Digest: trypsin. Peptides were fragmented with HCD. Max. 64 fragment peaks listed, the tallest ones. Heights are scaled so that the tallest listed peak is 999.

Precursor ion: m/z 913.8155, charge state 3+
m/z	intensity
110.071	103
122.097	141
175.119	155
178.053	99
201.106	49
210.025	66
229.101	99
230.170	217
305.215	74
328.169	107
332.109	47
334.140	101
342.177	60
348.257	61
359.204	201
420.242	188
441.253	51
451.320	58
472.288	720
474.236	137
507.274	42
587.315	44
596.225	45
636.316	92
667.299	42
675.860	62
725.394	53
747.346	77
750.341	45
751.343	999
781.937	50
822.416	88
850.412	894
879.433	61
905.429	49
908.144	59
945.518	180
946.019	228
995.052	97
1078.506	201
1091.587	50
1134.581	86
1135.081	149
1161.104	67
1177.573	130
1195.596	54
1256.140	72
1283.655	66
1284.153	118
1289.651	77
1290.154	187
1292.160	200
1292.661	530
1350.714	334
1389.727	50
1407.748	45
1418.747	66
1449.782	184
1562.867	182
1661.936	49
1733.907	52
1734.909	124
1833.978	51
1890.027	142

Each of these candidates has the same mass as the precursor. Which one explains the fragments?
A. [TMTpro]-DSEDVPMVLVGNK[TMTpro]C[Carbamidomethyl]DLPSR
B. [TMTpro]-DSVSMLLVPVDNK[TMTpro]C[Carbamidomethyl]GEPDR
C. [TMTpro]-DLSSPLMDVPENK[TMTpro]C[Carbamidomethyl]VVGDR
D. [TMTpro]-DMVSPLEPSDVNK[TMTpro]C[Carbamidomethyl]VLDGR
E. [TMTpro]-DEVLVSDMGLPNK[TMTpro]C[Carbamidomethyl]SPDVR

Selected: A, [TMTpro]-DSEDVPMVLVGNK[TMTpro]C[Carbamidomethyl]DLPSR. Matched fragment ions of the b and y series: 24 for A, 3 for B, 2 for C, 2 for D and 2 for E.

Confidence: 99%
Ions assigned: {"y(1)": 175.119, "y(3)": 359.204, "y(4)": 472.288, "y(5)": 587.315, "y(6)": 747.346, "y(9)": 1350.714, "y(9)++": 675.860, "y(10)": 1449.782, "y(10)++": 725.394, "y(11)": 1562.867, "y(11)++": 781.937, "y(12)": 1661.936, "y(14)": 1890.027, "y(14)++": 945.518, "y(15)++": 995.052, "b(1)": 420.242, "b(2)": 507.274, "b(3)": 636.316, "b(4)": 751.343, "b(5)": 850.412, "b(7)": 1078.506, "b(8)": 1177.573, "b(10)": 1389.727, "b(15)++": 1134.581, "y(3)-NH3": 342.177, "a(5)": 822.416, "p-NH3+++": 908.144, "int PM-CO": 201.106, "int PM": 229.101, "int VPM": 328.169, "int SED": 332.109, "int PMVL": 441.253, "whole tag": 305.215, "y(14)++ isotope": 946.019, "b(15)++ isotope": 1135.081}